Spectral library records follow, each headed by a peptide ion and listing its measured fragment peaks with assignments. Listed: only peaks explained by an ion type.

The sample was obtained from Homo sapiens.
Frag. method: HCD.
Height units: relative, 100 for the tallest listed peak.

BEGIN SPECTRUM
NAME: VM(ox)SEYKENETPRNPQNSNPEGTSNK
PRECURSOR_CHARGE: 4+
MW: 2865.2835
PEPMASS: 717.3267
Mass	int	label
129.102	12	y_1-H2O
166.086	55	y_3-NH3++
247.111	25	b_2
366.678	58	y_7++
506.255	25	y_5
607.281	9	b_15+++
614.259	6	b_10++
617.285	7	y_6-H2O
635.295	11	y_6
645.290	8	b_16+++
674.302	7	b_17+++
713.069	8	precursor-NH3++++
713.320	14	precursor-NH3++++ isotope
714.336	6	y_7-H2O
732.350	100	y_7
797.860	11	b_13++
802.040	7	y_21+++
802.373	13	y_21+++ isotope
811.879	5	y_15-NH3++
820.390	22	y_15++
846.395	16	y_8
862.392	6	y_16-NH3++
870.906	7	y_16++
874.066	47	y_23+++
910.416	20	b_15++
923.078	14	y_24+++
933.421	8	y_9
935.433	6	y_17++
967.433	13	b_16++
992.451	5	y_18++
1001.941	5	b_17-H2O++
1002.440	9	b_17-NH3++
1010.956	9	b_17++
1047.463	8	y_10
1059.453	5	b_18-NH3++
1059.962	9	b_18-NH3++ isotope
1067.976	18	b_18++
END SPECTRUM
Certainty: very strong, 99%

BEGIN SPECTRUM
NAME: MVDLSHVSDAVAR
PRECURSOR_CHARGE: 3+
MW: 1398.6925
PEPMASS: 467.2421
Mass	int	label
110.073	25	H immonium
175.120	13	y_1
187.109	2	int VS
197.105	6	int SH-CO
201.125	19	int LS
203.123	98	a_2
207.090	4	int SH-H2O
209.141	9	int HV-CO
215.104	5	int VD
225.100	22	int SH
229.120	5	int DL
229.130	3	y_2-NH3
231.118	13	b_2
237.137	10	int HV
246.158	5	y_2
274.104	4	int SDA
320.174	3	int LSH-H2O
324.169	7	int SHV
338.185	5	int LSH
342.167	2	b_6++
345.227	4	y_3
346.144	3	b_3
373.174	4	int VSDA
416.265	42	y_4
418.726	3	y_8-H2O++
427.731	53	y_8++
439.196	3	int HVSD
453.212	17	int DLSH
462.242	7	y_9-H2O++
471.247	39	y_9++
518.783	3	y_10-H2O++
527.791	14	y_10++
531.292	14	y_5
576.298	8	y_11-H2O++
585.304	64	y_11++
600.313	3	y_6-H2O
618.325	100	y_6
625.834	5	y_12-H2O++
634.838	34	y_12++
717.394	79	y_7
854.455	21	y_8
923.475	3	y_9-H2O
924.458	5	y_9-NH3
941.488	19	y_9
1054.573	2	y_10
END SPECTRUM
Certainty: very strong, 99%

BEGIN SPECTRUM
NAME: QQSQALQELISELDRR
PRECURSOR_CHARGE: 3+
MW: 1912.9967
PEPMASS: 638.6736
Mass	int	label
166.114	46	y_2++
175.119	30	y_1
216.098	21	int QS
239.114	20	b_2-H2O
240.098	48	b_2-NH3
242.150	9	int LQ
257.124	9	b_2
258.108	12	int QE
287.135	19	int SQA
313.187	7	int QAL
313.210	11	y_2-H2O
326.146	13	b_3-H2O
327.130	21	b_3-NH3
331.220	53	y_2
344.157	9	b_3
371.193	13	int LQE
388.206	9	y_6++
442.229	5	int ALQE
444.748	9	y_7++
455.187	10	b_4-NH3
484.277	7	int LQEL
501.291	18	y_8++
525.241	12	b_5-H2O
526.224	12	b_5-NH3
565.812	21	y_9++
620.836	12	y_10-H2O++
621.330	26	y_10-NH3++
629.841	43	y_10++
632.669	86	precursor-H2O+++
686.383	69	y_11++
721.902	93	y_12++
757.392	6	y_6-H2O
758.379	23	y_6-NH3
775.407	10	y_6
776.925	6	y_13-H2O++
777.419	30	y_13-NH3++
785.932	25	y_13++
820.438	9	y_14-H2O++
820.935	10	y_14-NH3++
829.447	100	y_14++
871.464	19	y_7-NH3
884.961	11	y_15-NH3++
893.475	13	y_15++
895.427	11	b_8-H2O
984.545	7	y_8-NH3
1008.509	6	b_9-H2O
1113.588	11	y_9-NH3
1565.783	8	b_14-H2O
END SPECTRUM
Certainty: very strong, 99%

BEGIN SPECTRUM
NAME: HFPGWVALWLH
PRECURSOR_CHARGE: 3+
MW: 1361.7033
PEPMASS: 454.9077
Mass	int	label
110.072	33	H immonium
120.081	3	F immonium
143.118	3	int VA-CO
156.077	100	y_1
157.134	15	int AL-CO
159.092	70	W immonium
171.113	2	int VA
185.129	8	int AL
251.151	7	y_2-H2O
257.139	25	a_2
269.161	41	y_2
272.175	6	int LW-CO
284.665	3	y_4++
285.134	77	b_2
300.171	13	int LW
313.145	13	b_5++
341.161	12	int PGW
371.208	29	int ALW
439.209	35	b_4
484.292	7	int ALWL
488.226	2	int FPGW
568.324	23	y_4
597.291	19	a_5
625.288	66	b_5
639.360	36	y_5
724.355	13	b_6
738.430	5	y_6
795.391	7	b_7
END SPECTRUM
Certainty: very strong, 99%

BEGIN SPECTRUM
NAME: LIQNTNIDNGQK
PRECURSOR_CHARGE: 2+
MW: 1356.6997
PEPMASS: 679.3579
Mass	int	label
129.102	13	y_1-H2O
147.113	5	y_1
198.087	3	int NT-H2O
199.181	100	a_2
216.098	5	int NT
227.175	31	b_2
242.151	10	int IQ
243.109	13	int QN
332.194	13	y_3
344.156	3	int QNT
355.236	18	b_3
429.210	4	y_4-NH3
446.236	36	y_4
544.240	9	y_5-NH3
557.268	50	y_10-H2O++
561.263	49	y_5
566.272	12	y_10++
614.303	3	y_11-NH3++
674.349	29	y_6
788.389	37	y_7
871.425	6	y_8-H2O
889.441	38	y_8
985.462	9	y_9-H2O
986.447	25	y_9-NH3
1003.482	66	y_9
1113.525	4	y_10-H2O
1114.513	48	y_10-NH3
1131.534	36	y_10
END SPECTRUM
Certainty: very strong, 99%